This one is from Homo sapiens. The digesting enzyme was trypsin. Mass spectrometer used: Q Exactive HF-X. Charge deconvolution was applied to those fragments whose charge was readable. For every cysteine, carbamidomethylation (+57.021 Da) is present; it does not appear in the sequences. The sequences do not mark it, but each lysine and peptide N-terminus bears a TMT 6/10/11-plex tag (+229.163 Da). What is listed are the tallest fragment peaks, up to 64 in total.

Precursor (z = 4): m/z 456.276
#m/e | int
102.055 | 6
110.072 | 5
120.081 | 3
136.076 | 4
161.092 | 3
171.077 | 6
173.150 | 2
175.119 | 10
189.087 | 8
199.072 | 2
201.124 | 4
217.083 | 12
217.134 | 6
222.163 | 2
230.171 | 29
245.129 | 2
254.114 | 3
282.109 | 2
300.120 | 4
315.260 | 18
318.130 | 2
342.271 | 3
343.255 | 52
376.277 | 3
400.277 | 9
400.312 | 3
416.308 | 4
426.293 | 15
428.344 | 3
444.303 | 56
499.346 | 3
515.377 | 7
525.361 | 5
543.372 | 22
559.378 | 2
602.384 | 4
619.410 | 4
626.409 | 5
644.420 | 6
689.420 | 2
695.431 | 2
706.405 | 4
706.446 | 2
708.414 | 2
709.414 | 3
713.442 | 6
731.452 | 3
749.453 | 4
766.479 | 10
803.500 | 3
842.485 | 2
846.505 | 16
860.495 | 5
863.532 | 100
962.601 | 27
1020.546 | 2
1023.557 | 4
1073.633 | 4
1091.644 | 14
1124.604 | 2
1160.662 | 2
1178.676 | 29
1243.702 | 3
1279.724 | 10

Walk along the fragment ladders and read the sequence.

The precursor at m/z 456.276 with charge 4+ has a neutral mass of 1821.075 Da.

For the y series, read from the C-terminus and start from water plus a proton (19.018):
y1 175.119: +156.101 = R
y3 619.410: +444.291 = a gap (could be K(+229.16) + S, in either order)
y4 766.479: +147.069 = F
y5 863.532: +97.053 = P
y6 962.601: +99.069 = V
y7 1091.644: +129.043 = E
y8 1178.676: +87.032 = S
y9 1279.724: +101.048 = T
Between the last y ion and the whole peptide (MH+): 542.36 = an unresolved gap

The b series goes from the N-terminus, and its starting value is a proton (1.007):
b1 343.255: +342.248 = L/I with the terminal +229.16
b2 444.303: +101.048 = T
b3 543.372: +99.069 = V
b4 644.420: +101.048 = T
b5 731.452: +87.032 = S
b6 860.495: +129.043 = E

Putting the steps together: LTVTSEVPF<gap 444.291>R. This is not a full sequence. Leu and Ile weigh the same, so both are written L.

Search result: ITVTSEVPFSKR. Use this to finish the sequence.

444.291 Da is SK(+229.16), whose residues add up to 444.290.
Its calculated mass is 1821.077 Da, and the precursor gives 1821.075.

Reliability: very strong
Ion assignments:
- 175.119: y1
- 619.410: y3
- 766.479: y4
- 863.532: y5
- 962.601: y6
- 1091.644: y7
- 1178.676: y8
- 1279.724: y9
- 343.255: b1
- 444.303: b2
- 543.372: b3
- 644.420: b4
- 731.452: b5
- 860.495: b6
- 602.384: y3-NH3
- 749.453: y4-NH3
- 846.505: y5-NH3
- 1073.633: y7-H2O
- 1160.662: y8-H2O
- 426.293: b2-H2O
- 525.361: b3-H2O
- 626.409: b4-H2O
- 713.442: b5-H2O
- 842.485: b6-H2O
- 315.260: a1
- 416.308: a2
- 515.377: a3
- 161.092: int. TS-CO
- 171.077: int. TS-H2O
- 189.087: int. TS
- 199.072: int. SE-H2O
- 201.124: int. TV
- 217.083: int. SE
- 217.134: int. PF-CO
- 245.129: int. PF
- 300.120: int. TSE-H2O
- 318.130: int. TSE
- 689.420: int. PFSK
- 102.055: Imm-E
- 120.081: Imm-F
- 230.171: tag ion